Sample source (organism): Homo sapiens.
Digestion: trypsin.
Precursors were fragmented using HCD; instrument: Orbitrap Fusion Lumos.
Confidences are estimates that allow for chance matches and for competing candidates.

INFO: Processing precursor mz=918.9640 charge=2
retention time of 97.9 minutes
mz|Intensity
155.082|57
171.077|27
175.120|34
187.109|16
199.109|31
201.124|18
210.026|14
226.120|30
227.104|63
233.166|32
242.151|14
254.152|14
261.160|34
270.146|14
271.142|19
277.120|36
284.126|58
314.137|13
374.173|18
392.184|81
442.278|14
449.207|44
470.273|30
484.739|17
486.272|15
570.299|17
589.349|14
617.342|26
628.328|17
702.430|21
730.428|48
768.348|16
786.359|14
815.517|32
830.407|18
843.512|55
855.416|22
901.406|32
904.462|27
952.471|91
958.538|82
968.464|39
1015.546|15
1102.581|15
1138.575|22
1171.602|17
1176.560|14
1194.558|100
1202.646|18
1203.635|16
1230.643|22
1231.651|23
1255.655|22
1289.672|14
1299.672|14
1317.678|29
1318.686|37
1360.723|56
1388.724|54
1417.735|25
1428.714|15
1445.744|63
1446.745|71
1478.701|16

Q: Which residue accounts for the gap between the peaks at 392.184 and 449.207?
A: The spacing of 57.023 matches glycine (G), whose residue mass is 57.021.

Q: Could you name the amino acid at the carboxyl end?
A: Phenylalanine, symbol F.

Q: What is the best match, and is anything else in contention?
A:
#1 RDVVFLIDGSQSAGPEF | 99%

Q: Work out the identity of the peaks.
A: y3 at 392.184 | y4 at 449.207 | b4 at 470.273 | b5 at 617.342 | b6 at 730.428 | b7 at 843.512 | b8 at 958.538 | b9 at 1015.546 | b10 at 1102.581 | b11 at 1230.643 | b12 at 1317.678 | b13 at 1388.724 | b14 at 1445.744 | y2-H2O at 277.120 | y3-H2O at 374.173 | b12-H2O at 1299.672 | b14-NH3 at 1428.714 | a4 at 442.278 | a5 at 589.349 | a6 at 702.430 | a7 at 815.517 | a13 at 1360.723 | AGP internal at 226.120 | GPE internal at 284.126 | b11 13C at 1231.651 | b12 13C at 1318.686 | b14 13C at 1446.745

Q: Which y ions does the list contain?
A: y3 and y4.